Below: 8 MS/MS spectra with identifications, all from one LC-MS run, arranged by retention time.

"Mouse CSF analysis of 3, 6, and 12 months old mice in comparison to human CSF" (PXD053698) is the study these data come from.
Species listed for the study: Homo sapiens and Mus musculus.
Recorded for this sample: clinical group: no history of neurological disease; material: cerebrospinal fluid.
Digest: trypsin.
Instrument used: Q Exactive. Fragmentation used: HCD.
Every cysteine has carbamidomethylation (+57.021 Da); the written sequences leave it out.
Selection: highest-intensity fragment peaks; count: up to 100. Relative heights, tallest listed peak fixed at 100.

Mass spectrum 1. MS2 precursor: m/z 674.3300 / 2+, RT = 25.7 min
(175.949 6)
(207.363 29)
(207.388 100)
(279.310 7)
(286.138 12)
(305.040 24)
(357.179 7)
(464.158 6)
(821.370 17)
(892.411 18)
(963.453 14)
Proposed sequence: GVEVAAGASSGGETR, probable, 90%
Fragment assignments:
- 821.370: y9
- 892.411: y10
- 963.453: y11
- 286.138: b3

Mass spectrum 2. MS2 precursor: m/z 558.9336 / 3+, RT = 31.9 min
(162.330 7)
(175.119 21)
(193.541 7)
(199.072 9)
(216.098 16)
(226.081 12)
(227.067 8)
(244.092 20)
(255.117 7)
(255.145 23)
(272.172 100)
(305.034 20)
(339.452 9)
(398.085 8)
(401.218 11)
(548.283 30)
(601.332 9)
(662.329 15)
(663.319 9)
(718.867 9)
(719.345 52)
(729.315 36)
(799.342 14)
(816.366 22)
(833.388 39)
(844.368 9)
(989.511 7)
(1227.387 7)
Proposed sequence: NENKENINGNFEPR, confident, 99%
Fragment assignments:
- 175.119: y1
- 272.172: y2
- 401.218: y3
- 548.283: y4
- 662.329: y5
- 719.345: y6
- 833.388: y7
- 244.092: b2
- 729.315: b6
- 255.145: y2-NH3
- 816.366: y7-NH3
- 226.081: b2-H2O
- 227.067: b2-NH3
- 216.098: a2

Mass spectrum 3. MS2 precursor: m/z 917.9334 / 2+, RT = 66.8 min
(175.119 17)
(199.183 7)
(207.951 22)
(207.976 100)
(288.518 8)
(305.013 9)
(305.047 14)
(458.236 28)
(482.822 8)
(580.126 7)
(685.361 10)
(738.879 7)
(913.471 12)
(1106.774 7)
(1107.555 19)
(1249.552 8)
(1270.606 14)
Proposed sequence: GTVCFYGHLDVQPADR, probable, 90%
Fragment assignments:
- 175.119: y1
- 458.236: y4
- 685.361: y6
- 913.471: y8
- 1107.555: y10
- 1270.606: y11
- 1249.552: b11

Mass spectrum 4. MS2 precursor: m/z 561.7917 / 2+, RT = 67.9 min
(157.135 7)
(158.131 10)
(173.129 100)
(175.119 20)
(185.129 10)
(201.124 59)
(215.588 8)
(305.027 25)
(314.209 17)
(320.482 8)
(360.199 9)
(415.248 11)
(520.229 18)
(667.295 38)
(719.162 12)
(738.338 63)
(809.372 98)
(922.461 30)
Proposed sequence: SLIAAFCGQR, confident, 99%
Fragment assignments:
- 175.119: y1
- 360.199: y3
- 520.229: y4
- 667.295: y5
- 738.338: y6
- 809.372: y7
- 922.461: y8
- 201.124: b2
- 314.209: b3
- 173.129: a2
- 157.135: IA-CO internal
- 185.129: IA internal

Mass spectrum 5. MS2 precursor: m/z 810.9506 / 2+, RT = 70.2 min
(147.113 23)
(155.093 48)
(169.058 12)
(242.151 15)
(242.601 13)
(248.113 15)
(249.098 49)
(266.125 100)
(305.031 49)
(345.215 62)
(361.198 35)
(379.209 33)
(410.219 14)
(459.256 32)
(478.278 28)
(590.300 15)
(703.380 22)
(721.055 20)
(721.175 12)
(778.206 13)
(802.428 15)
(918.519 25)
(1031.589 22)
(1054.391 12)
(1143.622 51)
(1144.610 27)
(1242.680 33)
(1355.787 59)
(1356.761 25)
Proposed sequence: HQLVGGNLVIMNPTK, confident, 99%
Fragment assignments:
- 147.113: y1
- 345.215: y3
- 459.256: y4
- 590.300: y5
- 703.380: y6
- 1143.622: y11
- 1242.680: y12
- 1355.787: y13
- 266.125: b2
- 379.209: b3
- 478.278: b4
- 410.219: b8 2+
- 918.519: b9
- 1031.589: b10
- 248.113: b2-H2O
- 249.098: b2-NH3
- 361.198: b3-H2O
- 802.428: prec-NH3 2+
- 242.151: QL internal

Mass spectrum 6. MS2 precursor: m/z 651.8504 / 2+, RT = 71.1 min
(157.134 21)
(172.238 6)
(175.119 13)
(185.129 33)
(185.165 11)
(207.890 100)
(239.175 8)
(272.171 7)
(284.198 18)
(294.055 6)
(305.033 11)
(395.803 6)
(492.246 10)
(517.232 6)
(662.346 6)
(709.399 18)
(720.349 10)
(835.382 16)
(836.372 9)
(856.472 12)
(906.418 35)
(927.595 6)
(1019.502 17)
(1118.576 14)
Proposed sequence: IAVIADLDTESR, confident, 99%
Fragment assignments:
- 175.119: y1
- 492.246: y4
- 720.349: y6
- 835.382: y7
- 906.418: y8
- 1019.502: y9
- 1118.576: y10
- 185.129: b2
- 284.198: b3
- 157.134: a2

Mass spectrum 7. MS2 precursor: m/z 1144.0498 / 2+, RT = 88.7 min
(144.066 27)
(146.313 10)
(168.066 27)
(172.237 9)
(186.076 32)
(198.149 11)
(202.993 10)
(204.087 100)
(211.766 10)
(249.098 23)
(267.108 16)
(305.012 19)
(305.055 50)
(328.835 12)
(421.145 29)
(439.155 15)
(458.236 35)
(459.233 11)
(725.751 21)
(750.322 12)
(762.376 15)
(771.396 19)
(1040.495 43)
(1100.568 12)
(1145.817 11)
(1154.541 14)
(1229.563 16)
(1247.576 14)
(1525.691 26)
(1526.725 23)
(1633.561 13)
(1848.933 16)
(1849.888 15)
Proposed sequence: EHGDPLIEELNPGDALEPEGR, probable, 90%
Fragment assignments:
- 458.236: y4
- 771.396: y7
- 1040.495: y10
- 1154.541: y11
- 1525.691: y14
- 1848.933: y17
- 267.108: b2
- 439.155: b4
- 762.376: b7
- 1247.576: b11
- 249.098: b2-H2O
- 421.145: b4-H2O
- 1229.563: b11-H2O

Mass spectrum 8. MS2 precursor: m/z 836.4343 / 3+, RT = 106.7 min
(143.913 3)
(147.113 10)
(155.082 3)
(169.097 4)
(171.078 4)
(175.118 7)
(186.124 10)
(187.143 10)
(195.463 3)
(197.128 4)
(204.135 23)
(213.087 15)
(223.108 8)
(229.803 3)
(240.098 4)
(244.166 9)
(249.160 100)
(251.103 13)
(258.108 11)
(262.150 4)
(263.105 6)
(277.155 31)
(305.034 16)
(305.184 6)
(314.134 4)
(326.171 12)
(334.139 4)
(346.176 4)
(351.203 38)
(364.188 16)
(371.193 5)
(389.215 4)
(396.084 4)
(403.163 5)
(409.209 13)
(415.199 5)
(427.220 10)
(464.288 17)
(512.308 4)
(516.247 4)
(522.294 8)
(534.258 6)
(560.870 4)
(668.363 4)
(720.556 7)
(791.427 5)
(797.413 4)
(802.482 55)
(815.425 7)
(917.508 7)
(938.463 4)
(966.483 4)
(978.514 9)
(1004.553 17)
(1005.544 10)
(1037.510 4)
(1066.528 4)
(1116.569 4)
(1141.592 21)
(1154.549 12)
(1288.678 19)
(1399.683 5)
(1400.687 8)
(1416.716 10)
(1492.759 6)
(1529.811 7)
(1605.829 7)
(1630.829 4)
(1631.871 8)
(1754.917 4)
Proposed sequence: LYSSTPDLTIQFHSDPAGLIFGK, confident, 99%
Fragment assignments:
- 147.113: y1
- 204.135: y2
- 351.203: y3
- 464.288: y4
- 802.482: y8
- 917.508: y9
- 1004.553: y10
- 1141.592: y11
- 1288.678: y12
- 1416.716: y13
- 1529.811: y14
- 978.514: y18 2+
- 277.155: b2
- 364.188: b3
- 186.124: y2-H2O
- 1399.683: y13-NH3
- 346.176: b3-H2O
- 534.258: b5-H2O
- 249.160: a2
- 169.097: PA internal
- 213.087: PD internal
- 223.108: YS-CO internal
- 251.103: YS internal
- 314.134: TPD internal
- 326.171: PDL internal
- 427.220: TPDL internal
- 668.363: PDLTIQ internal
- 1400.687: y13-NH3 isotope